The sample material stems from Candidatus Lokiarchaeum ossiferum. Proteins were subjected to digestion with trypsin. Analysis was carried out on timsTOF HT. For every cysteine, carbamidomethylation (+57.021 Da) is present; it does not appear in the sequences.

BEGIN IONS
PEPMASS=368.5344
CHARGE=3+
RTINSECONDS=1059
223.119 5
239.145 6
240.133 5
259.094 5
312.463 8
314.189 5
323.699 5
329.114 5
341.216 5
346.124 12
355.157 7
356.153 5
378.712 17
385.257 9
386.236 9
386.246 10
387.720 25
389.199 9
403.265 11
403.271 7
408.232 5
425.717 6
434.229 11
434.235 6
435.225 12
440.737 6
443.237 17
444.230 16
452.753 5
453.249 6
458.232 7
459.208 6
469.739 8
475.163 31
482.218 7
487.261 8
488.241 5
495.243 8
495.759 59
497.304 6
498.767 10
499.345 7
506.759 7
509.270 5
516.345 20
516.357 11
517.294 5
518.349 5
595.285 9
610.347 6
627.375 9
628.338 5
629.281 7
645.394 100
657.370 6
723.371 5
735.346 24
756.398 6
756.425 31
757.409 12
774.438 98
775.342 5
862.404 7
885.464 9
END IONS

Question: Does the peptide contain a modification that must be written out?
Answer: No.

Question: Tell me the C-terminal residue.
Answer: Lysine (K).

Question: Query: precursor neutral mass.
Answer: 1102.581 Da, the result of (m/z minus 1.00728) times 3.

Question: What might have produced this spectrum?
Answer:
1. LSEEEIQKK	0.99

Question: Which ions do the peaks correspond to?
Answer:
| m/z | ion |
|---|---|
| 259.094 | int. EE |
| 346.124 | int. SEE |
| 378.712 | y6-H2O^2 |
| 385.257 | y3-H2O |
| 386.236 | y3-NH3 |
| 387.720 | y6^2 |
| 403.265 | y3 |
| 443.237 | y7-H2O^2 |
| 459.208 | b4 |
| 495.759 | y8^2 |
| 516.345 | y4 |
| 627.375 | y5-H2O |
| 645.394 | y5 |
| 756.425 | y6-H2O |
| 757.409 | y6-NH3 |
| 774.438 | y6 |
| 885.464 | y7-H2O |

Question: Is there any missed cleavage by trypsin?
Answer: Count: 1. Location: after K8.